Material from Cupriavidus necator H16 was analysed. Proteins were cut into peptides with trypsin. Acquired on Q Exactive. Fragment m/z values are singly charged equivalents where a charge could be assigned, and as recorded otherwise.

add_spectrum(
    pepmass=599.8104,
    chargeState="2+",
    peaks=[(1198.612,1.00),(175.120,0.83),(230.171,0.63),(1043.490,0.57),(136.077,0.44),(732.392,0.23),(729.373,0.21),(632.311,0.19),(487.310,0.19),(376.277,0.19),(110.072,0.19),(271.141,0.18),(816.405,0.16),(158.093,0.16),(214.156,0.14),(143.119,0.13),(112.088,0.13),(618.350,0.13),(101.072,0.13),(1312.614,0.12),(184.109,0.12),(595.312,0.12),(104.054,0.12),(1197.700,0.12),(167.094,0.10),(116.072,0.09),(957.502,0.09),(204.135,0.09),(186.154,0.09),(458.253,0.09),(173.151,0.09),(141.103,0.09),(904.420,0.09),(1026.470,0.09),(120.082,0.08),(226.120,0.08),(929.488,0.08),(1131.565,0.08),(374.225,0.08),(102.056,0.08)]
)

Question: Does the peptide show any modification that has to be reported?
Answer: Yes, namely a TMT 6/10/11-plex tag on the N-terminus.

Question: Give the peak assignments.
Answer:
175.120: y1 +R
374.225: b2 +[+229.1629]-SG
487.310: b3 +I
618.350: b4 +M
732.392: b5 +N
158.093: y1-NH3
1198.612: prec
102.056: immonium E
104.054: immonium M
112.088: immonium R-NH3
136.077: immonium Y
230.171: whole tag

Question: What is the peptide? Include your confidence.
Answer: [+229.1629]-SGIMNYER
Reliability: near certain, 99%

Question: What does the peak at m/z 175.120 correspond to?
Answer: The peak at m/z 175.120 belongs to y1, i.e. the last residue (R), charge 1+.

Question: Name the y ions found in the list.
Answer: y1.